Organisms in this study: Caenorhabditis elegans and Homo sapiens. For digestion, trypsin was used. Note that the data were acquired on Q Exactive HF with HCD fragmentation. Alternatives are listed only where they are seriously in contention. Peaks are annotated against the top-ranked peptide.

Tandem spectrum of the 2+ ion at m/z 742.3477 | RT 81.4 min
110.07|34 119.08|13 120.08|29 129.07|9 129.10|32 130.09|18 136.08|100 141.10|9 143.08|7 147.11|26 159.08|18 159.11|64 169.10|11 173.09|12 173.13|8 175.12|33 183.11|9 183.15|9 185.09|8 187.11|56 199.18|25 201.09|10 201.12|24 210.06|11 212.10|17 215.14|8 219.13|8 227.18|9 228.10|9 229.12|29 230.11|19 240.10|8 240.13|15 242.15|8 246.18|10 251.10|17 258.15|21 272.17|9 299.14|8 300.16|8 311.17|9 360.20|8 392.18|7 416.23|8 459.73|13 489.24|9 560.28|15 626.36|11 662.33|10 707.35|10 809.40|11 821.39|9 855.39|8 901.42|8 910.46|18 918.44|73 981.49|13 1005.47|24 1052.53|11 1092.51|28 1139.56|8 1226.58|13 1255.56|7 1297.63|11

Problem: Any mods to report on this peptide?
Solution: The answer is no.

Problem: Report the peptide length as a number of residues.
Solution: It has 13 residues.

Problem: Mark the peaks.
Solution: 175.12 (y1); 360.20 (y3); 489.24 (y4); 560.28 (y5); 707.35 (y6); 821.39 (y7); 918.44 (y8); 459.73 (y8^2); 1005.47 (y9); 1092.51 (y10); 1255.56 (y11); 229.12 (b2); 392.18 (b3); 901.42 (y8-NH3); 201.12 (a2); 299.14 (int SPN); 120.08 (imm. F); 136.08 (imm. Y)

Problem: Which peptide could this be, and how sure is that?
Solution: LDYSSPNFAENAR - confident, 99%

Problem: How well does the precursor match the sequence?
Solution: Using the theoretical m/z of 742.3442, one obtains an error of +4.7 ppm.